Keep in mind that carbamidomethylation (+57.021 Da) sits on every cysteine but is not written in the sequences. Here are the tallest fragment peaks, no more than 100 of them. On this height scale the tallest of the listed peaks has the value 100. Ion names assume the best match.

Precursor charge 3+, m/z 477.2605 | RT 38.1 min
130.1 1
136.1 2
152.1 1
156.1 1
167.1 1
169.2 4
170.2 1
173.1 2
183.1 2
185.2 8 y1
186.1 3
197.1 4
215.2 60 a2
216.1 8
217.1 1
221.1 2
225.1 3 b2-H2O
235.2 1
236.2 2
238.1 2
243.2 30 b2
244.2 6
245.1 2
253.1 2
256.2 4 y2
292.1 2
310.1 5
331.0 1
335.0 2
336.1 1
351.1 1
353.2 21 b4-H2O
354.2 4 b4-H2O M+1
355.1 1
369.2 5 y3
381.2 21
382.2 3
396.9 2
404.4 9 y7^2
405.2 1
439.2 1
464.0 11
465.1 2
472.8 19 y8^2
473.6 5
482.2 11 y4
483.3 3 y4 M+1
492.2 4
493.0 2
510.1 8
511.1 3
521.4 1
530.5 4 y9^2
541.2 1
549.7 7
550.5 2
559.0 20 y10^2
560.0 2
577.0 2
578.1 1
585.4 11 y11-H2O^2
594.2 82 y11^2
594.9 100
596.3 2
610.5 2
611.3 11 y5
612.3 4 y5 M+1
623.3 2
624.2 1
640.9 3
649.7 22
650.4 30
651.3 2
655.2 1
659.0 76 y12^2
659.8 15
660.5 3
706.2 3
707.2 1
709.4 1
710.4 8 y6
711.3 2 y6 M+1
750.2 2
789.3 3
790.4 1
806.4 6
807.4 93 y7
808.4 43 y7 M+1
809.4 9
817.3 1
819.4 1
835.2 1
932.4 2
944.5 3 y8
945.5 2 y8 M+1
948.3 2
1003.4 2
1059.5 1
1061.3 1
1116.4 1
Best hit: LEAGDHPVELLAR[Label:13C(6)15N(4)]
Certainty: 99%
Calculated monoisotopic mass: 1428.7600 Da | Precursor error: -0.3 ppm | Matched intensity: 59% | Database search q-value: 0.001 | Precursor neutral mass: 1428.760 Da | Order taken from the database: none

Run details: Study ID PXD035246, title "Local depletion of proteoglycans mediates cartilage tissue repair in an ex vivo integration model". The sample was prepared from Sus scrofa domesticus. Peptides were generated by digestion with trypsin. MS2 spectra: HCD, acquired on Orbitrap Fusion Lumos. Fragment m/z values are accurate only to about 0.5.